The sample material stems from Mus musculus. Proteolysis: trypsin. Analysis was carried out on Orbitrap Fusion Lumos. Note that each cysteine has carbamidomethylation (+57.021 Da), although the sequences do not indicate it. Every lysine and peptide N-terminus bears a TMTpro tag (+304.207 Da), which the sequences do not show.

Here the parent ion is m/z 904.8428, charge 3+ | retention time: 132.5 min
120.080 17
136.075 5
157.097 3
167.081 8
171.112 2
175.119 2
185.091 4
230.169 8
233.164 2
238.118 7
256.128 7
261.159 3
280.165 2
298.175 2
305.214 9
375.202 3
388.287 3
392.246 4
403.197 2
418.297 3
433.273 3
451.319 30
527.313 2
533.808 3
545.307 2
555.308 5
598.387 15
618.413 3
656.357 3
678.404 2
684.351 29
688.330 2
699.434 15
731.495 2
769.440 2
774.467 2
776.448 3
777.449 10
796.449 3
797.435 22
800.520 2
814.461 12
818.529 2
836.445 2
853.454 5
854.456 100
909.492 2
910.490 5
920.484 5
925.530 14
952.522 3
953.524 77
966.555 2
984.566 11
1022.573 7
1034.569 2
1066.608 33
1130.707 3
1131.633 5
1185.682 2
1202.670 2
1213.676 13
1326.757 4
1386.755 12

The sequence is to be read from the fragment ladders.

From precursor m/z 904.8428 and charge 3+, the neutral mass comes to 2711.507 Da.

The y ladder begins at 19.018 (water plus a proton) and is read from the C-terminus:
y1 451.319: +432.301 = K(+304.21)
y2 598.387: +147.068 = F
y3 699.434: +101.047 = T
y4 814.461: +115.027 = D
y6 984.566: +170.105 = a gap consistent with A + V, or G + L/I
y7 1131.633: +147.067 = F
y8 1202.670: +71.037 = A
y10 1386.755: +184.085 = a gap consistent with P + S
Whole peptide (MH+) minus the last y ion: 1325.76 = a gap, not read here

The b series goes from the N-terminus, and its starting value is a proton (1.007):
b1 392.246: +391.239 = S with the terminal +304.21
b2 555.308: +163.062 = Y
b3 684.351: +129.043 = E
b4 797.435: +113.084 = L/I
b5 854.456: +57.021 = G
b6 953.524: +99.068 = V
b7 1066.608: +113.084 = L/I
b8 1213.676: +147.068 = F
b9 1326.757: +113.081 = L/I

From these steps alone: SYELGVLFL<gap 184.085>AF<gap 170.105>DTFK. L stands for leucine or isoleucine, which have the same mass.

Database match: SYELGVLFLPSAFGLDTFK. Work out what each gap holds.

The gap of 184.085 is PS, calculated 184.085.
The gap of 170.105 is GL, calculated 170.106.
Whole peptide: calculated 2711.507 Da, measured 2711.507.

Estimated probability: 0.99
Peak identities: 120.080 -> Imm-F | 136.075 -> Imm-Y | 157.097 -> int. GV | 167.081 -> int. PS-H2O | 171.112 -> int. LG | 185.091 -> int. PS | 233.164 -> int. LF-CO | 238.118 -> int. PSA-H2O | 256.128 -> int. PSA | 261.159 -> int. LF | 280.165 -> int. LPS-H2O | 298.175 -> int. LPS | 305.214 -> tag ion | 392.246 -> b1 | 403.197 -> int. PSAF | 451.319 -> y1 | 527.313 -> a2 | 555.308 -> b2 | 598.387 -> y2 | 656.357 -> a3 | 684.351 -> b3 | 699.434 -> y3 | 769.440 -> a4 | 796.449 -> y4-H2O | 797.435 -> b4 | 814.461 -> y4 | 836.445 -> b5-H2O | 854.456 -> b5 | 925.530 -> a6 | 953.524 -> b6 | 966.555 -> y6-H2O | 984.566 -> y6 | 1066.608 -> b7 | 1131.633 -> y7 | 1185.682 -> a8 | 1202.670 -> y8 | 1213.676 -> b8 | 1326.757 -> b9 | 1386.755 -> y10